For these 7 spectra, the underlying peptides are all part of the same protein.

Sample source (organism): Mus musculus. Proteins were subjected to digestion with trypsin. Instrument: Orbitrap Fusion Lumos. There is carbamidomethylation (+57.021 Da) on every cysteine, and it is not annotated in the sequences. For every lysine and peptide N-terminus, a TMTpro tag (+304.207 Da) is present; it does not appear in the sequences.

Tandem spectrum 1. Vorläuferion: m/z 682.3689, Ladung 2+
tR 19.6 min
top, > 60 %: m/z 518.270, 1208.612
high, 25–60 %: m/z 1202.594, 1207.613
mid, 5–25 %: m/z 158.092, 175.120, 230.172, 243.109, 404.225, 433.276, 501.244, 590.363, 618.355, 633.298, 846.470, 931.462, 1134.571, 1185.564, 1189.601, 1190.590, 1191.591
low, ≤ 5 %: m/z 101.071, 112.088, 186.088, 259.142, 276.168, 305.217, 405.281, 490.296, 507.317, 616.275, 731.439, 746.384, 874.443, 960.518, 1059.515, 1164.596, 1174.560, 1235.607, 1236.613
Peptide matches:
* QGQIDNQTR (confidence 0.99)
Interpreted peaks: 175.120 y1, 276.168 y2, 404.225 y3, 518.270 y4, 633.298 y5, 746.384 y6, 874.443 y7, 931.462 y8, 433.276 b1, 490.296 b2, 618.355 b3, 731.439 b4, 846.470 b5, 960.518 b6, 158.092 y1-NH3, 259.142 y2-NH3, 501.244 y4-NH3, 616.275 y5-NH3, 405.281 a1, 590.363 a3, 186.088 int GQ, 243.109 int NQ, 101.071 imm. Q, 112.088 imm. R-NH3, 305.217 whole tag

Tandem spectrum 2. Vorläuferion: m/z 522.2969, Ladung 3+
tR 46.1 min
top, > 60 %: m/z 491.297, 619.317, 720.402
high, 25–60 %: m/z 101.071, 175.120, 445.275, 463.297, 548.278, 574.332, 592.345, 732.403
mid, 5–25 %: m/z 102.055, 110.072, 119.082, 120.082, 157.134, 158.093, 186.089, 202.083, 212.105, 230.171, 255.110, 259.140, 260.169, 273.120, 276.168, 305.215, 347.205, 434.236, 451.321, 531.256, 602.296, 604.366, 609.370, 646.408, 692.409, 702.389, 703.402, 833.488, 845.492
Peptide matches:
* WTQLLANSATR (confidence 0.99)
Interpreted peaks: 175.120 y1, 276.168 y2, 347.205 y3, 434.236 y4, 548.278 y5, 619.317 y6, 732.403 y7, 845.492 y8, 491.297 b1, 592.345 b2, 720.402 b3, 833.488 b4, 158.093 y1-NH3, 259.140 y2-NH3, 531.256 y5-NH3, 602.296 y6-NH3, 574.332 b2-H2O, 702.389 b3-H2O, 463.297 a1, 692.409 a3, 186.089 int AN, 202.083 int NS, 255.110 int ANS-H2O, 273.120 int ANS, 101.071 imm. Q, 305.215 whole tag

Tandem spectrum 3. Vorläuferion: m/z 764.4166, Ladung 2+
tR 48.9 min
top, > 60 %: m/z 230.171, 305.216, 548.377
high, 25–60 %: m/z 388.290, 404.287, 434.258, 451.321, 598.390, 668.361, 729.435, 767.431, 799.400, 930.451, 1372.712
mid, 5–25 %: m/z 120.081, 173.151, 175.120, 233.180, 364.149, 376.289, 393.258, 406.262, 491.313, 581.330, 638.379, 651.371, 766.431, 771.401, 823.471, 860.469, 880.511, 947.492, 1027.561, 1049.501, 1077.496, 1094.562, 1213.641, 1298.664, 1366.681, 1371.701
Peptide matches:
* EFSMMFK (confidence 0.99)
Interpreted peaks: 451.321 y1, 598.390 y2, 729.435 y3, 860.469 y4, 947.492 y5, 1094.562 y6, 434.258 b1, 581.330 b2, 668.361 b3, 799.400 b4, 930.451 b5, 1077.496 b6, 406.262 a1, 771.401 a4, 120.081 imm. F, 305.216 whole tag

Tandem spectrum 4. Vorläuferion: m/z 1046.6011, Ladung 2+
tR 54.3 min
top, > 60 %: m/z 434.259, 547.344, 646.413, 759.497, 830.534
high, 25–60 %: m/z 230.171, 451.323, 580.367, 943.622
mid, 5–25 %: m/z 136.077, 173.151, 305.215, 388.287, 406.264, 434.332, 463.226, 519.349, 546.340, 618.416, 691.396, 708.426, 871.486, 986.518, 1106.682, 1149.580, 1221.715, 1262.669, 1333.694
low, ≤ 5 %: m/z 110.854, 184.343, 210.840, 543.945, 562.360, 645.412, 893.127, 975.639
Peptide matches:
* ELVLALYDYQEK (confidence 0.99)
Interpreted peaks: 451.323 y1, 580.367 y2, 708.426 y3, 871.486 y4, 986.518 y5, 1149.580 y6, 1262.669 y7, 1333.694 y8, 434.259 b1, 547.344 b2, 646.413 b3, 759.497 b4, 830.534 b5, 943.622 b6, 1106.682 b7, 1221.715 b8, 562.360 y2-H2O, 691.396 y3-NH3, 406.264 a1, 519.349 a2, 618.416 a3, 136.077 imm. Y, 305.215 whole tag

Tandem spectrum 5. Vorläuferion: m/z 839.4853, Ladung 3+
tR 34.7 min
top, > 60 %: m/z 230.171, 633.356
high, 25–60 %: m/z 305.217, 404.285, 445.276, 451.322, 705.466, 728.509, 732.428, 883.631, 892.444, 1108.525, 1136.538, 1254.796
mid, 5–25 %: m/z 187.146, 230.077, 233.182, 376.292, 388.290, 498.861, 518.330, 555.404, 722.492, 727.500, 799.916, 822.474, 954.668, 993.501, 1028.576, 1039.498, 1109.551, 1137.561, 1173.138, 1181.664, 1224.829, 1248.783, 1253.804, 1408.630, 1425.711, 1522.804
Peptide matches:
* VNDVCTNGQDLIKK (confidence 0.99)
Interpreted peaks: 451.322 y1, 883.631 y2, 498.861 y3 2+, 555.404 y4 2+, 1224.829 y5, 705.466 y7 2+, 404.285 b1, 518.330 b2, 633.356 b3, 732.428 b4, 993.501 b6, 376.292 a1, 230.077 int ND, 305.217 whole tag

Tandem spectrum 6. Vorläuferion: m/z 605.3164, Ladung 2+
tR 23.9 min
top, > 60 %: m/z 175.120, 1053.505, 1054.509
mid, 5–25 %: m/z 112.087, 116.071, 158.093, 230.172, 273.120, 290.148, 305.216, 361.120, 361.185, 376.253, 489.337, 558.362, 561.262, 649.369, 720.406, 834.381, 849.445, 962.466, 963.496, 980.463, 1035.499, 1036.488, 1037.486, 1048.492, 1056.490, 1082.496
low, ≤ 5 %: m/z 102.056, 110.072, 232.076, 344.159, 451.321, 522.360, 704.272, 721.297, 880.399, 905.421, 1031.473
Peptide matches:
* ALCAEADR (confidence 0.99)
Interpreted peaks: 175.120 y1, 290.148 y2, 361.185 y3, 561.262 y5, 721.297 y6, 834.381 y7, 376.253 b1, 489.337 b2, 649.369 b3, 720.406 b4, 849.445 b5, 158.093 y1-NH3, 273.120 y2-NH3, 344.159 y3-NH3, 704.272 y6-NH3, 361.120 int CAE, 102.056 imm. E, 112.087 imm. R-NH3, 305.216 whole tag

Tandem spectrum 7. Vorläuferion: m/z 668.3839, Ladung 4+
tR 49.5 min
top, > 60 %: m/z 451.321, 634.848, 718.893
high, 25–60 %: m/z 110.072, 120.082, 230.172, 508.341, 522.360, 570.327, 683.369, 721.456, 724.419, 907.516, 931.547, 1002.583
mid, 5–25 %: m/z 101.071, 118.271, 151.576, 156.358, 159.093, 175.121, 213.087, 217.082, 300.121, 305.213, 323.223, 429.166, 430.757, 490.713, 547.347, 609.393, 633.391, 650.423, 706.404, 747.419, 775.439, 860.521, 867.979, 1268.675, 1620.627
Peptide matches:
* LEAELAAHEPAIQGVLDTGK (confidence 0.99)
Interpreted peaks: 451.321 y1, 508.341 y2, 609.393 y3, 724.419 y4, 547.347 b2, 747.419 b4, 860.521 b5, 931.547 b6, 1002.583 b7, 570.327 b8 2+, 1268.675 b9, 634.848 b9 2+, 683.369 b10 2+, 718.893 b11 2+, 775.439 b12 2+, 867.979 b14 2+, 706.404 y4-H2O, 217.082 int DT, 101.071 imm. Q, 110.072 imm. H

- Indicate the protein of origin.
  Spectrin alpha chain, non-erythrocytic 1 (Sptan1, P16546).